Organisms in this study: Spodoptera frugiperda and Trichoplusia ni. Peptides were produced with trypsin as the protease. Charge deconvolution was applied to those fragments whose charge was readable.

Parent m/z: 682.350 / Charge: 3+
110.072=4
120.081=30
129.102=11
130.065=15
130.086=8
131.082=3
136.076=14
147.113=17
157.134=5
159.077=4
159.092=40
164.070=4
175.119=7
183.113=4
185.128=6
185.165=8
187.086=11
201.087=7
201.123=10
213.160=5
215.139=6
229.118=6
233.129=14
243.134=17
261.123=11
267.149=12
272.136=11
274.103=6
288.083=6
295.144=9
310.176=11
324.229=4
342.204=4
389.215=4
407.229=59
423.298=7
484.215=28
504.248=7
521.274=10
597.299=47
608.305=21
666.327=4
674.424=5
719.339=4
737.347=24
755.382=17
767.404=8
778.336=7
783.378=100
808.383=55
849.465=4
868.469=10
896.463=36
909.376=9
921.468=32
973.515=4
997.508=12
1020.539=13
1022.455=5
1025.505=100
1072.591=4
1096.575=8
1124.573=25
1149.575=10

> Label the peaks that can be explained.
129.102,y1-18
130.086,y1-17
136.076,Y immonium
147.113,y1
157.134,internal LA-28
159.092,W immonium
185.128,internal LA
185.165,internal VL-28
201.087,internal AE
201.123,internal DL-28
213.160,internal VL
215.139,internal LE-28
229.118,internal DL
233.129,internal PY-28
243.134,internal LE
261.123,internal PY
272.136,b2
310.176,y2
342.204,internal LEV
389.215,y3-18
407.229,y3
484.215,b4
504.248,y4-17
521.274,y4
597.299,b5
608.305,y5
719.339,y6-18
737.347,y6
755.382,a6
783.378,b6
808.383,y7
868.469,a7
896.463,b7
921.468,y8
997.508,a8
1020.539,y9
1025.505,b8
1096.575,a9
1124.573,b9
1149.575,y10

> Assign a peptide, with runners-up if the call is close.
RDPDLWLEVLAESNPYK - confident

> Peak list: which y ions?
y1, y2, y3, y4, y5, y6, y7, y8, y9 and y10.